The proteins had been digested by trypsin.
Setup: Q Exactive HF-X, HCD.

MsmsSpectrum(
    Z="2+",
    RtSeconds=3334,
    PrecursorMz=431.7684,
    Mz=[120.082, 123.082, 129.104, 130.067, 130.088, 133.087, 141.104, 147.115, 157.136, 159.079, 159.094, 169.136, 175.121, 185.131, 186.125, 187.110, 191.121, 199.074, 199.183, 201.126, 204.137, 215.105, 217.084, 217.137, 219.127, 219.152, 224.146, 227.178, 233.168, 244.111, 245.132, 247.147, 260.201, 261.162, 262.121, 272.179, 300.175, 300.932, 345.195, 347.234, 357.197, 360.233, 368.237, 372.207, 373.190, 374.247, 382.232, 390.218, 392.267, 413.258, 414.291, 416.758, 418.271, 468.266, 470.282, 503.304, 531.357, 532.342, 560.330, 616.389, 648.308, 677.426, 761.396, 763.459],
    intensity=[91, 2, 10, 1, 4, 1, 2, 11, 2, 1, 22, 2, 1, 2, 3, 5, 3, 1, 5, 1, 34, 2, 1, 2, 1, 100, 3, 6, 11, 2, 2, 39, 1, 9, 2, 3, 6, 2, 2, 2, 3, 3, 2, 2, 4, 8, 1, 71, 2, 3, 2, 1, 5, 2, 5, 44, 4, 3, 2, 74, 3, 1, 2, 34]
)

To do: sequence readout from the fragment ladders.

The neutral mass is 861.522 Da for the 2+ precursor at m/z 431.7684.

Stepping through the y ions from the C-terminus, beginning from water plus a proton (19.018):
y1 147.115: +128.097 = K
y2 204.137: +57.022 = G
y3 390.218: +186.081 = W
y4 503.304: +113.086 = L/I
y5 616.389: +113.085 = L/I
y6 763.459: +147.070 = F
How far from the last y ion to MH+? 99.07 = V

For the b series, read from the N-terminus and start from a proton (1.007):
b2 247.147: +246.140 = maybe F + V; order not shown
b3 360.233: +113.086 = L/I

The spectrum is assigned to VFILWGK, calculated mass 861.511 Da. Caveat: nothing in these steps tells L from I.

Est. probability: 0.99
Ions assigned: 219.152 a2, 120.082 imm F, 616.389 y5, 390.218 y3, 503.304 y4, 247.147 b2, 763.459 y6, 204.137 y2, 159.094 imm W, 147.115 y1, 233.168 internal-FI-CO, 129.104 y1-H2O, 261.162 internal-FI, 374.247 internal-FIL, 227.178 internal-IL, 300.175 internal-LW, 187.110 y2-NH3, 199.183 internal-IL-CO, 470.282 internal-ILWG, 373.190 y3-NH3, 130.088 y1-NH3, 186.125 y2-H2O, 413.258 internal-ILW, 360.233 b3, 357.197 internal-LWG, 272.179 internal-LW-CO, 560.330 internal-FILW, 372.207 y3-H2O, 244.111 internal-WG, 382.232 y6++